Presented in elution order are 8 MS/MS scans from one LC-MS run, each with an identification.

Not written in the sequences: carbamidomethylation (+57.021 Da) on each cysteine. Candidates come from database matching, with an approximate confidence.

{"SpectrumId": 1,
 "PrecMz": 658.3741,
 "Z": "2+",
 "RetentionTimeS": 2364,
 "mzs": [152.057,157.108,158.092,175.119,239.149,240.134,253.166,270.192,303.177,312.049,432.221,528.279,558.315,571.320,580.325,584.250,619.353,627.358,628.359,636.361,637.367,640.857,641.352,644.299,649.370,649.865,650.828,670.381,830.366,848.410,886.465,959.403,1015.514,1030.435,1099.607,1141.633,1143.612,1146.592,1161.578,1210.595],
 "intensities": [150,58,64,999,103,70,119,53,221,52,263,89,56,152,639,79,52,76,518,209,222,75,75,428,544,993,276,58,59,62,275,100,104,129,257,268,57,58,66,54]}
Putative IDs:
1. LREEGLVSTRR, probability 90%
Peak identities:
y1 175.119
b2 270.192
b4 528.279
b10 1141.633
b10^2 571.320
y1-18 157.108
y1-17 158.092
b2-17 253.166
p-18^2 649.370
p-17^2 649.865
Another precursor seems to contribute: RALETVTDEQR (2+), giving y2 303.177, y3 432.221, y7 848.410, b8 886.465, y10 1161.578

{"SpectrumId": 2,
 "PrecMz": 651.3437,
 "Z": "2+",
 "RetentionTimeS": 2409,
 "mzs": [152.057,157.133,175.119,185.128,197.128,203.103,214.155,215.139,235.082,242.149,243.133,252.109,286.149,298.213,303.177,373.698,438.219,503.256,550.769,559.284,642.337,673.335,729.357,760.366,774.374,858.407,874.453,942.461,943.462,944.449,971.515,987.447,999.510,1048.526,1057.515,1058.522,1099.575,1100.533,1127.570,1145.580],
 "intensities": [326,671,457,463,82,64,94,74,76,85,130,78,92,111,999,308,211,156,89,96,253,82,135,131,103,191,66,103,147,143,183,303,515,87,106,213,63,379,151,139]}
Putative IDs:
1. AILEESRAEQR, probability 99%
Peak identities:
y1 175.119
y2 303.177
y4 503.256
y6^2 373.698
y7^2 438.219
y9^2 559.284
b2 185.128
b3 298.213
b9 999.510
b10 1127.570
y2-17 286.149
y6-17 729.357
y7-17 858.407
y8-17 987.447
y9-17 1100.533
y9-17^2 550.769
a2 157.133
a9 971.515
a10 1099.575
p-18^2 642.337
LE-28 internal 215.139
LE internal 243.133

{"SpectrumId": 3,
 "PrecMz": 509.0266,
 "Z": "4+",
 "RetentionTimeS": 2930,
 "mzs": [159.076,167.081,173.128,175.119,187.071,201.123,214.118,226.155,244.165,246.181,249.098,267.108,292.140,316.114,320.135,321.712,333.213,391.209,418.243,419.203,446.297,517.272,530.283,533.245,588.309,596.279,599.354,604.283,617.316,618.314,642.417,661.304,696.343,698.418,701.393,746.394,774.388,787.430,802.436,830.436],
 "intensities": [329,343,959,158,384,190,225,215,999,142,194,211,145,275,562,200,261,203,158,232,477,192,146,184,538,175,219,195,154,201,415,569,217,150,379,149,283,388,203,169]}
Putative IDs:
1. SIEHEEKKPTPDPVLSVK, probability 90%
Peak identities:
y2 246.181
y3 333.213
y4 446.297
y6 642.417
y6^2 321.712
b2 201.123
b12^2 696.343
a2 173.128

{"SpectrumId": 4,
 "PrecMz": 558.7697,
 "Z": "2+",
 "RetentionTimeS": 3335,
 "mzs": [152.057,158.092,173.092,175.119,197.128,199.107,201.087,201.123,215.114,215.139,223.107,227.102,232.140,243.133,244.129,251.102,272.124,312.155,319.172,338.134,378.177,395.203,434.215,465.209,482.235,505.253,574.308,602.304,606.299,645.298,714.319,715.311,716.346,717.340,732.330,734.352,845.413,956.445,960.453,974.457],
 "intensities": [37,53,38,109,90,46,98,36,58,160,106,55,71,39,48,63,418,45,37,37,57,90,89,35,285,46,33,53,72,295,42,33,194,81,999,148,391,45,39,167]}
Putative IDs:
1. AAEISYSYGR, probability 99%
Peak identities:
y1 175.119
y2 232.140
y3 395.203
y4 482.235
y5 645.298
y6 732.330
y7 845.413
y8 974.457
b3 272.124
y1-17 158.092
y2-17 215.114
y3-17 378.177
y4-17 465.209
y6-18 714.319
y8-18 956.445
a3 244.129
AE-28 internal 173.092
AE internal 201.087
IS internal 201.123
EI-28 internal 215.139
SY-28 internal 223.107
EI internal 243.133
SY internal 251.102
SYS internal 338.134
Another precursor seems to contribute: YRNPANPEQTWSGR (3+), giving y3 319.172, b3 434.215, y4 505.253, b5 602.304, y5 606.299, b6 716.346, y8 960.453

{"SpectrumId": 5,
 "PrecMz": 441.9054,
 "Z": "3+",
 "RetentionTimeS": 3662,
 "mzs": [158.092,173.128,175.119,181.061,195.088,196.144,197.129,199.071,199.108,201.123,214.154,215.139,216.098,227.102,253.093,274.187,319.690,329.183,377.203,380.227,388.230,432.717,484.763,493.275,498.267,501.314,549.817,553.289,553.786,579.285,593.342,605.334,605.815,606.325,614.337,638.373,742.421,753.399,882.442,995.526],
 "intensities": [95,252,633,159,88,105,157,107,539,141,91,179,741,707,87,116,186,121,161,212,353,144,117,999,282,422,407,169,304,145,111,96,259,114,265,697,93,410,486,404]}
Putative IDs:
1. ISQLEDHLNVR, probability 99%
Peak identities:
y1 175.119
y2 274.187
y3 388.230
y4 501.314
y5 638.373
y5^2 319.690
y6 753.399
y6^2 377.203
y7 882.442
y8 995.526
y8^2 498.267
y10^2 605.815
b2 201.123
b3 329.183
y1-17 158.092
y7-18^2 432.717
y9-17^2 553.786
a2 173.128
SQ internal 216.098
DH internal 253.093

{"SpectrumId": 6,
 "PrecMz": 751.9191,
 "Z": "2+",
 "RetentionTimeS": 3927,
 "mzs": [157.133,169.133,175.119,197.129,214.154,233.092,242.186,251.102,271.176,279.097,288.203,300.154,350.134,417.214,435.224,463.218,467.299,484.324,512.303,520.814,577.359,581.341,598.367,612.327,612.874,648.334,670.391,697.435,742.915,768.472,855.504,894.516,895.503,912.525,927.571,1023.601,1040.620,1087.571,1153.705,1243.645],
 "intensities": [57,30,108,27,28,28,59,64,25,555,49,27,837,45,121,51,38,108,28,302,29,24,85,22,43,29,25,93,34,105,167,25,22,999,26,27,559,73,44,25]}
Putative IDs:
1. YDAIKGSAVNPVLR, probability 99%
Peak identities:
y1 175.119
y2 288.203
y4 484.324
y5 598.367
y6 697.435
y7 768.472
y8 855.504
y9 912.525
y10 1040.620
y10^2 520.814
y11 1153.705
y11^2 577.359
y12^2 612.874
y13^2 670.391
b2 279.097
b3 350.134
b4 463.218
b6 648.334
y2-17 271.176
y4-17 467.299
y5-17 581.341
y9-18 894.516
y9-17 895.503
y10-17 1023.601
y10-17^2 512.303
a2 251.102
a4 435.224
p-18^2 742.915
PV-28 internal 169.133
PV internal 197.129
IK internal 242.186
DAI internal 300.154

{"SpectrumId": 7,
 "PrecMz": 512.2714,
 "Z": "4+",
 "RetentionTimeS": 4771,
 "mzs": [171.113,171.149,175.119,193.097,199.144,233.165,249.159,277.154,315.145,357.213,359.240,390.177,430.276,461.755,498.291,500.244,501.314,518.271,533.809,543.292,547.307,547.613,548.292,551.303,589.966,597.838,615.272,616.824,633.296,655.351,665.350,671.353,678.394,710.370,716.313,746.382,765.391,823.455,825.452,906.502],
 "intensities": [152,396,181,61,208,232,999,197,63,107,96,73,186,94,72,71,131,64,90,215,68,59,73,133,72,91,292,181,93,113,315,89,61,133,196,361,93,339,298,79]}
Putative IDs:
1. FIQQGYDQAHAILTERR, probability 90%
Peak identities:
y1 175.119
y8^2 498.291
y9^2 533.809
y10^2 597.838
y11^2 655.351
y13^2 765.391
a2 233.165
Another precursor seems to contribute: LRDDDTPMSRDELAAALR (4+), giving y3 359.240, y4 430.276, b4 500.244, y5 501.314, b5 615.272

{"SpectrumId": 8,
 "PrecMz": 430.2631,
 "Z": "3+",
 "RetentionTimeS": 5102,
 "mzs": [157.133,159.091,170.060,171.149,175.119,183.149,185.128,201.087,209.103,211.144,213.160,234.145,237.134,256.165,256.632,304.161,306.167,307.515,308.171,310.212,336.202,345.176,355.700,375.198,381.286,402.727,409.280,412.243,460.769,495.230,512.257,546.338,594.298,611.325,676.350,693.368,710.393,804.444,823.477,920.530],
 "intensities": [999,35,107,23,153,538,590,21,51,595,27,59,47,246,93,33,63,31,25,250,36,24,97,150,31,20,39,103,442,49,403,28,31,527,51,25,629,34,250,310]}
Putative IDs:
1. ALAIPLVVHAER, probability 99%
Peak identities:
y1 175.119
y2 304.161
y3 375.198
y4 512.257
y4^2 256.632
y5 611.325
y5^2 306.167
y6 710.393
y6^2 355.700
y7 823.477
y7^2 412.243
y8 920.530
y8^2 460.769
b2 185.128
b3 256.165
y4-17 495.230
y5-17 594.298
y6-17 693.368
a2 157.133
IP-28 internal 183.149
AE internal 201.087
HA internal 209.103
IP internal 211.144
LV internal 213.160
VH internal 237.134
VHA internal 308.171
PLV internal 310.212
VVH internal 336.202
PLVV internal 409.280
PLVVH internal 546.338

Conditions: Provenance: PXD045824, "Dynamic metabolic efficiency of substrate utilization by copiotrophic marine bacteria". The study covers Alteromonas macleodii and Ruegeria pomeroyi DSS-3. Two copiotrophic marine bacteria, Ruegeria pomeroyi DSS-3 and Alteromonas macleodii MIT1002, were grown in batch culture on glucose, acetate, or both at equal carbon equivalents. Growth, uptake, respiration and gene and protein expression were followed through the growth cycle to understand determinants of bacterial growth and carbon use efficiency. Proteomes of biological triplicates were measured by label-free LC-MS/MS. Experimental condition: strain: DSS-3; material: cells; medium: glucose + acetate. The digestion used trypsin. The measurements were made on Orbitrap Fusion.